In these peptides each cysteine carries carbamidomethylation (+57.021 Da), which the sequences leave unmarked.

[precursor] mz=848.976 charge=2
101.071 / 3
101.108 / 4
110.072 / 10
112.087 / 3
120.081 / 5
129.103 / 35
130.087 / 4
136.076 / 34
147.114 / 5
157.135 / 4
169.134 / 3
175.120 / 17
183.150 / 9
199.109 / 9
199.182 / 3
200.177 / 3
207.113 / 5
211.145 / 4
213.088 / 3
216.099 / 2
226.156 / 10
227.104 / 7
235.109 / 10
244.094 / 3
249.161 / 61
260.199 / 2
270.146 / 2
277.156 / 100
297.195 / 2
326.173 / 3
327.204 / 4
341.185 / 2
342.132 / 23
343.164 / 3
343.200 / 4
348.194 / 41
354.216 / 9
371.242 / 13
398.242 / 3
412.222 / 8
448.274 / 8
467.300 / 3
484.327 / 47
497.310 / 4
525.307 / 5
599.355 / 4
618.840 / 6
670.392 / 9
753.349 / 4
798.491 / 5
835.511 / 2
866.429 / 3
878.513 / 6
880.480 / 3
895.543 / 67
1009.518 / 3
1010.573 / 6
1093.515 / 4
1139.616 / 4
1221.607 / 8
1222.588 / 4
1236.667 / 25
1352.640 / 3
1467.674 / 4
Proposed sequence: IYALPEDPKADLPVR - almost certain, 99%
PTMs: none | Formula: C78H125N19O23 | Monoisotopic mass: 1695.9196 Da | Cleavages seen: 12 of 14 | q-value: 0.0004 | Stretches of unproven order: I1-Y2, P13-V14
Peaks accounted for: 175.12 [y1 +R]; 371.24 [y3 +PV]; 484.33 [y4 +L]; 599.36 [y5 +D]; 670.39 [y6 +A]; 798.49 [y7 +K]; 895.54 [y8 +P]; 448.27 [y8++]; 1010.57 [y9 +D]; 1139.62 [y10 +E]; 1236.67 [y11 +P]; 618.84 [y11++]; 277.16 [b2 +IY]; 348.19 [b3 +A]; 354.22 [y3-NH3]; 467.30 [y4-NH3]; 878.51 [y8-NH3]; 249.16 [a2]; 183.15 [internal LP-CO]; 199.11 [internal PE-CO]; 207.11 [internal YA-CO]; 211.15 [internal LP]; 213.09 [internal DP]; 226.16 [internal PK]; 227.10 [internal PE]; 235.11 [internal YA]; 297.20 [internal PKA]; 326.17 [internal DLP]; 341.19 [internal DPK]; 342.13 [internal PED]; 412.22 [internal DPKA]; 525.31 [internal PKADL]; 101.11 [K immonium]; 112.09 [R-NH3 immonium]; 136.08 [Y immonium]

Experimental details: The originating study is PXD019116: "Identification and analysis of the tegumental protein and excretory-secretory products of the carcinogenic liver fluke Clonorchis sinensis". Species in the dataset: Rattus norvegicus and Clonorchis sinensis. Sample conditions: time: adult stage. For digestion, trypsin was used. MS instrument: LTQ Orbitrap Elite.